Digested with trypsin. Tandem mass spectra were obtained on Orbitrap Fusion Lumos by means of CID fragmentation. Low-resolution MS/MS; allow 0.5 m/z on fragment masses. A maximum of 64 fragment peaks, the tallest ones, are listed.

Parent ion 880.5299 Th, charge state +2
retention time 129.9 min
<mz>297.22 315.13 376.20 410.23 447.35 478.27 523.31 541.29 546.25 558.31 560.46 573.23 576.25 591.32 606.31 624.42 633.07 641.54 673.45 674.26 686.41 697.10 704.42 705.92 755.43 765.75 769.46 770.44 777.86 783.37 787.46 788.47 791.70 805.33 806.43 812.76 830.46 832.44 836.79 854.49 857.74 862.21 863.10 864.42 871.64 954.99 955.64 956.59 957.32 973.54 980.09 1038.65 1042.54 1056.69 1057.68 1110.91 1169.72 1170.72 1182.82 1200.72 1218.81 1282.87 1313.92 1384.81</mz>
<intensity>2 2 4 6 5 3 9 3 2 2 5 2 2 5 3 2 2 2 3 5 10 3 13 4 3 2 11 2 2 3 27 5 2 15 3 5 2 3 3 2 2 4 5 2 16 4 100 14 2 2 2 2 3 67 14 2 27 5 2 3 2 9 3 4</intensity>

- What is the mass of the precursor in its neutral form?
  1759.045 Da [(m/z − 1.00728) × 2].

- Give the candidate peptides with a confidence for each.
  1) YSVQLLTPANLLAK(+229.16) - confident

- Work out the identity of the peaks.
  y1 = 376.20, y2 = 447.35, b4 = 478.27, y3 = 560.46, b5-18 = 573.23, b5 = 591.32, y4 = 673.45, b6-18 = 686.41, b6 = 704.42, y11(2+) = 705.92, y5-18 = 769.46, y5 or b7-18 = 787.46, b7 = 805.33, b7+i = 806.43, prec-18(2+) = 871.64, y7 = 955.64, y7+i = 956.59, b9 = 973.54, y8-18 = 1038.65, y8 = 1056.69, y8+i = 1057.68, y9 = 1169.72, y9+i = 1170.72, b11-18 = 1182.82, b11 = 1200.72, y10 = 1282.87, b13 = 1384.81

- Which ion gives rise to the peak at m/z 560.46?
  The peak at m/z 560.46 is assigned to y3, which represents the last 3 residues (LAK), charge 1+.

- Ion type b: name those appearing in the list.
  b4, b5, b6, b7, b9, b11 and b13.

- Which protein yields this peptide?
  RuvB-like 1 (RUVBL1, Q9Y265), residues 405 to 418.